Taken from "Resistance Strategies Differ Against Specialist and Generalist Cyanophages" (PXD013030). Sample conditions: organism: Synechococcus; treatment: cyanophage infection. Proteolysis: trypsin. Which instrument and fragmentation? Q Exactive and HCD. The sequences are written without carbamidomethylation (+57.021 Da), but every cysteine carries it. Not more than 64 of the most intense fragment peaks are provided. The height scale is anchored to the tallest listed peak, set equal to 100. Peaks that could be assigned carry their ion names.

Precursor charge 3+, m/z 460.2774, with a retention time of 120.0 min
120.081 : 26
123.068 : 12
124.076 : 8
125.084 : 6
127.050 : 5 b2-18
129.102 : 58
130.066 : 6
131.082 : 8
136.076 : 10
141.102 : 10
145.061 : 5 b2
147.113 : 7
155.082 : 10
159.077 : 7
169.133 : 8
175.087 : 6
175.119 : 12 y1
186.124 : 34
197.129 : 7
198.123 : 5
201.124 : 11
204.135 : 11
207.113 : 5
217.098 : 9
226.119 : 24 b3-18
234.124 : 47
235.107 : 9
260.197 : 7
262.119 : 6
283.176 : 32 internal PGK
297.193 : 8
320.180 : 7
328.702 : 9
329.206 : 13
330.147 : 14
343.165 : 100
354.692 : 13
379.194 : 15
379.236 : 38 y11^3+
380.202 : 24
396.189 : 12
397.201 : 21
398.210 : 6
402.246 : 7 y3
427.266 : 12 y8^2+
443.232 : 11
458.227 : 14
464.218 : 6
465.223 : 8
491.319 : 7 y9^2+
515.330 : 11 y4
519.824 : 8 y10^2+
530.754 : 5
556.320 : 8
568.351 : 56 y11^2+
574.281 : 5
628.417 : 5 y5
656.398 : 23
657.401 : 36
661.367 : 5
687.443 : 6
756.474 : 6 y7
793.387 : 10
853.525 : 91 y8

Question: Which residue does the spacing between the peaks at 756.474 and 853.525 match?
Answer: Gap: 97.051 | Match: proline (P) | Residue mass: 97.053

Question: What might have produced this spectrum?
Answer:
1. GSVPGKPGALLNIR, 99%